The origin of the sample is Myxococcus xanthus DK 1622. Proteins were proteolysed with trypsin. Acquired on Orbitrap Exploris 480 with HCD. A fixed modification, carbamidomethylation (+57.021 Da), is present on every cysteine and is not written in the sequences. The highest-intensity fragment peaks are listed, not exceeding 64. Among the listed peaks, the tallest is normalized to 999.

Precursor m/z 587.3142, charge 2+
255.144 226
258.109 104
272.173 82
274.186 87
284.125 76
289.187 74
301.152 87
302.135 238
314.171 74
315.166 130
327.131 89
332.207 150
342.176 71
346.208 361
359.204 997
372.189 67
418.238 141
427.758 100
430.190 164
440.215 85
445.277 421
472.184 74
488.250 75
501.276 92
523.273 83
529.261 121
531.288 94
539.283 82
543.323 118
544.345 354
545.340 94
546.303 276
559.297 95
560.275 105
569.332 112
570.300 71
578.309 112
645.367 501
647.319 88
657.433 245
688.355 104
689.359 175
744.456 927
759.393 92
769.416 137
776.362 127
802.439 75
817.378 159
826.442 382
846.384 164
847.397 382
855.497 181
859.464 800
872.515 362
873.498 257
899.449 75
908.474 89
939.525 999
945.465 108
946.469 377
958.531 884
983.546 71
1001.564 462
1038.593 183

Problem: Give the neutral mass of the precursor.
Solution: 1172.614 Da = 2 × (m/z − 1.00728).

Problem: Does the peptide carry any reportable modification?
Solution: Negative.

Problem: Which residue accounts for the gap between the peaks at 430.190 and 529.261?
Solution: The residue mass of valine (V) is 99.068, which matches the gap of 99.071.

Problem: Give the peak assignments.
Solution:
* 418.238 = y4
* 546.303 = y5 +Q
* 645.367 = y6 +V
* 859.464 = y8 +DV
* 958.531 = y9 +V
* 315.166 = b3 +SQV
* 430.190 = b4 +D
* 529.261 = b5 +V
* 578.309 = prec-H2O++
* 314.171 = int(VDV)
* 372.189 = int(QSVG)

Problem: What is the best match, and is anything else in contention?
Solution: SQVDVVQSVGR
Estimated confidence: very high, 99%
Other possibilities: -
Probable second peptide in the scan: TAEQSLVVGAAK, charge 2, m/z 587.33; its peaks: y3 289.187, b3 302.135, y4 346.208, y5 445.277, y6 544.345, y7 657.433, y8 744.456, y9 872.515, y10 1001.564